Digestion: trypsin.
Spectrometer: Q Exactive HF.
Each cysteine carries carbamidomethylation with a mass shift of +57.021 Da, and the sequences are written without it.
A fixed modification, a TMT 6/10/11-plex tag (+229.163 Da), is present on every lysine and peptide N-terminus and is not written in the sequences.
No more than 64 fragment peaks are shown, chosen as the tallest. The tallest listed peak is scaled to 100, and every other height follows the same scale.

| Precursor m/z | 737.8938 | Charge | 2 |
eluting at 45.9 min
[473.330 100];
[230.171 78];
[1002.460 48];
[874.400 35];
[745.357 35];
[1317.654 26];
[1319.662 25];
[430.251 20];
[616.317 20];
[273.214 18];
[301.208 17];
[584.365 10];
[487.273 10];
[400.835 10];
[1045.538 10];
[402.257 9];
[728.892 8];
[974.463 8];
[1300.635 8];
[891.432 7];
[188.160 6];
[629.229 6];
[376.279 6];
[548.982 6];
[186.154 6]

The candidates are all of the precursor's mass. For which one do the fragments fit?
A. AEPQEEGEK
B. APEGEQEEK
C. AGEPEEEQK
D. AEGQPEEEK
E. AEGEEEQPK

Choice E, AEGEEEQPK.

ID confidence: 99%
Fragment matches: {"y1": 376.279, "y2": 473.330, "y7": 1045.538, "b1": 301.208, "b2": 430.251, "b3": 487.273, "b4": 616.317, "b5": 745.357, "b6": 874.400, "b7": 1002.460, "y3-NH3": 584.365, "a1": 273.214, "a2": 402.257, "a7": 974.463, "parent-H2O++": 728.892, "whole tag": 230.171}